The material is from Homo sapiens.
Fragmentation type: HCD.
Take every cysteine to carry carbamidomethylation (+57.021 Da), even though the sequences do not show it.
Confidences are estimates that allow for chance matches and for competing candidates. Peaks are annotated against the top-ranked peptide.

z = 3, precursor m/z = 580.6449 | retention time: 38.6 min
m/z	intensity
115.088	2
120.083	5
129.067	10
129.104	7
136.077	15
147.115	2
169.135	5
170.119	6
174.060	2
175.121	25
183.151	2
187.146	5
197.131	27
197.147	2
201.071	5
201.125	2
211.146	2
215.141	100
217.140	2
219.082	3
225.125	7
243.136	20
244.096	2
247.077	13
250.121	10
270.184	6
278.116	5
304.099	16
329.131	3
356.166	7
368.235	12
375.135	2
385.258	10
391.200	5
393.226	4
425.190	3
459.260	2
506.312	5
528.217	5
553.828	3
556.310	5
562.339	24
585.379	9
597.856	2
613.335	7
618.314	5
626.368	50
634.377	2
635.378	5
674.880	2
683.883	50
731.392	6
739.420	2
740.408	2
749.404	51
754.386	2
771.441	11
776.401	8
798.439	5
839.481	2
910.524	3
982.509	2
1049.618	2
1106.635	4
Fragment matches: 175.12 is y1 +R, 385.26 is y3 +PI, 585.38 is y5 +SI, 771.44 is y7 +GE, 562.34 is y10 2+ +PVR, 597.86 is y11 2+ +A, 626.37 is y12 2+ +G, 683.88 is y13 2+ +D, 749.40 is y14 2+ +M, 243.14 is b2 +EI, 368.24 is y3-NH3, 910.52 is y8-NH3, 1106.64 is y10-NH3, 553.83 is y10-NH3 2+, 674.88 is y13-H2O 2+, 225.13 is b2-H2O, 356.17 is b3-H2O, 528.22 is b5-H2O, 215.14 is a2, 129.07 is GA internal, 169.14 is PV-CO internal, 183.15 is IP-CO internal, 197.13 is PV internal, 201.13 is SI internal, 211.15 is IP internal, 219.08 is MD-CO internal, 244.10 is DGA internal, 247.08 is MD internal, 304.10 is MDG internal, 375.14 is MDGA internal
First choice: EIMDGAPVRGESIPIR
Reliability: 99%
Not ruled out: n/a
Formula: C74H126N22O24S | Mass error: +5.3 ppm | Backbone bonds with an ion: 9 of 15 | Organism: Homo sapiens | Order not shown by the fragments: E1-I2, P7-R9, G10-E11, S12-I13, P14-I15